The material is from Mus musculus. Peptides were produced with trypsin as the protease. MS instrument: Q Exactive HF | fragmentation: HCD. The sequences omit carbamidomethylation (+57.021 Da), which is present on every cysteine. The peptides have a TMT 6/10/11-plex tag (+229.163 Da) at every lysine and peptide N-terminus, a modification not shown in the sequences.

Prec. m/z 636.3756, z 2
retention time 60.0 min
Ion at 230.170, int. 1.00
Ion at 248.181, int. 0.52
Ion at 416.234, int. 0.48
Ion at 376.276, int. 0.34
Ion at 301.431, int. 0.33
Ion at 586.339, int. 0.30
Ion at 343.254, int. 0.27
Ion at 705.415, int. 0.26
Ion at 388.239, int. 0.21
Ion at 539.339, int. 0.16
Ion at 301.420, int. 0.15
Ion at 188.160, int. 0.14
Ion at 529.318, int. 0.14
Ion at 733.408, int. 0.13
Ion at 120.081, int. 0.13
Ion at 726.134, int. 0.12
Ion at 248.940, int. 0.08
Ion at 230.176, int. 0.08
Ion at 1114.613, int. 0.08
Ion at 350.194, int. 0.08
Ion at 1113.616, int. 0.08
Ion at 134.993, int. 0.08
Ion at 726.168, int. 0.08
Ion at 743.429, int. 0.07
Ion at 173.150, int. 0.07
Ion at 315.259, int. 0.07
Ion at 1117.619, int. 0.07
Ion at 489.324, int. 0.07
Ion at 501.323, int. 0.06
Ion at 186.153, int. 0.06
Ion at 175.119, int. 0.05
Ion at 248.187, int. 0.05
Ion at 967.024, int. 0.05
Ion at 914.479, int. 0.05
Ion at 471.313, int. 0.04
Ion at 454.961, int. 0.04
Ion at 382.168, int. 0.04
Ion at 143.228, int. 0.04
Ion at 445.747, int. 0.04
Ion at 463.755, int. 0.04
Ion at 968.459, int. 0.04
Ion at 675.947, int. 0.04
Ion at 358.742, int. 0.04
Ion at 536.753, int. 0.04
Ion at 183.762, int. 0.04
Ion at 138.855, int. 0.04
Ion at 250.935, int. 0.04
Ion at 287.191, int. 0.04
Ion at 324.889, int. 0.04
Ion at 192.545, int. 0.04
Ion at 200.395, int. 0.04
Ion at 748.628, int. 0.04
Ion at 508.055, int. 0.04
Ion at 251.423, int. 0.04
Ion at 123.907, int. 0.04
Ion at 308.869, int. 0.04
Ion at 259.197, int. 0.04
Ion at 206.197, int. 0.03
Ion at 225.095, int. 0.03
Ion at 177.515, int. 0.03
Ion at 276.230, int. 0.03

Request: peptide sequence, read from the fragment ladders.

The precursor ion (m/z 636.3756, charge 2+) has a neutral mass of 1270.737 Da.

y series, read from the C-terminus, starting from water plus a proton (19.018):
y1 376.276: +357.258 = K(+229.16)
y2 539.339: +163.063 = Y
y4 743.429: +204.090 = a mass that would fit F + G
From the last y ion up to MH+: 528.31 = a mass that would fit L/I + W, after taking off the terminal +229.16

b series read N-terminus first; origin at a proton (1.007):
b1 287.191: +286.184 = G with the terminal +229.16
b2 416.234: +129.043 = E
b3 529.318: +113.084 = L/I
b4 586.339: +57.021 = G
b5 733.408: +147.069 = F
MH+ less water exceeds the last b ion by 520.33, corresponding to a mass that would fit K(+229.16) + Y

This spectrum was matched to GELGFYK, which has a computed mass of 1270.733 Da. The mass differences alone cannot distinguish L from I.

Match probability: 0.98
Assignments: immonium F (120.08); tag ion (230.17); a(1) (259.20); b(1) (287.19); y(1) (376.28); a(2) (388.24); b(2) (416.23); a(3) (501.32); b(3) (529.32); y(2) (539.34); b(4) (586.34); a(5) (705.42); b(5) (733.41); y(4) (743.43)